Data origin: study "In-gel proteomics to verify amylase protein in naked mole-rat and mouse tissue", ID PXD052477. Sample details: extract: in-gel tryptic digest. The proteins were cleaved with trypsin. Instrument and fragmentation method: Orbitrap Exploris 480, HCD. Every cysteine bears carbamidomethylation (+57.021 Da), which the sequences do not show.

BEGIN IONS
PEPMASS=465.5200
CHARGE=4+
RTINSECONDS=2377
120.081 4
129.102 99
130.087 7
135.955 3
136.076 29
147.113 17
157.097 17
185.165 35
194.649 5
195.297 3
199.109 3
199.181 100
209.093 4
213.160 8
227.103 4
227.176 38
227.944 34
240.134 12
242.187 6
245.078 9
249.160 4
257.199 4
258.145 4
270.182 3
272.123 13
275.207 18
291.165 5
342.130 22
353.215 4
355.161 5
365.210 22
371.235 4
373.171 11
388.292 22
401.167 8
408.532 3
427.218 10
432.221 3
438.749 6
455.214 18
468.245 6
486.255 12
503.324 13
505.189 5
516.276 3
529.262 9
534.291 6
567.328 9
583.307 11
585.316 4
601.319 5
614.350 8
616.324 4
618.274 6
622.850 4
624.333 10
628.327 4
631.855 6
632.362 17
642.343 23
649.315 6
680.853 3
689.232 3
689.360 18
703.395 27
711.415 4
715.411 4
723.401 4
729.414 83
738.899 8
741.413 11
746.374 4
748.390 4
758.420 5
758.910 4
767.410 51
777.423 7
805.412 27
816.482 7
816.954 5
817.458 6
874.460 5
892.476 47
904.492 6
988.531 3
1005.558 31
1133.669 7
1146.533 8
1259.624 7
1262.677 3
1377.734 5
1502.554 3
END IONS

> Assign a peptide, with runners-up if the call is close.
LLVGVDEKLYPEDIKK
Chance of being right: 0.99
Close rivals: none close

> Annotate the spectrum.
y1-H2O at 129.10, y1-NH3 at 130.09, Y immonium at 136.08, y1 at 147.11, int(VG) at 157.10, int(LV-CO) at 185.17, y3++ at 194.65, int(PE-CO) at 199.11, a2 at 199.18, int(PE-H2O) at 209.09, int(LV) at 213.16, int(PE) at 227.10, b2 at 227.18, int(EK-H2O) at 240.13, int(KL) at 242.19, int(DE) at 245.08, y2-H2O at 257.20, int(EK) at 258.15, int(LVG) at 270.18, int(GVD) at 272.12, y2 at 275.21, int(PED) at 342.13, int(DEK-H2O) at 355.16, y6++ at 365.21, int(DEK) at 373.17, y3 at 388.29, int(GVDE) at 401.17, int(PEDI) at 455.21, int(DEKL) at 486.26, y4 at 503.32, int(YPED) at 505.19, int(EKLY) at 534.29, y9++ at 567.33, int(PEDIK) at 583.31, b11++ at 614.35, y10-H2O++ at 622.85, y10++ at 631.86, y5 at 632.36, y11-NH3++ at 680.85, y11++ at 689.36, y6-H2O at 711.42, y6 at 729.41, y12++ at 738.90, y13-H2O++ at 758.42, y13-NH3++ at 758.91, y13++ at 767.41, y14++ at 816.95, y14++ isotope at 817.46, y7-H2O at 874.46, y7 at 892.48, y8-NH3 at 988.53, y8 at 1005.56, y9 at 1133.67, y10 at 1262.68, y11 at 1377.73

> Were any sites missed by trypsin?
2 skipped, after K8 and K15.

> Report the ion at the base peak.
The ion a2 accounts for m/z 199.181: the first 2 residues (LL), charge 1+, minus CO.

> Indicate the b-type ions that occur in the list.
b2 and b11.

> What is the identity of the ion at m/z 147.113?
It is y1 at m/z 147.113: the last residue (K), charge 1+.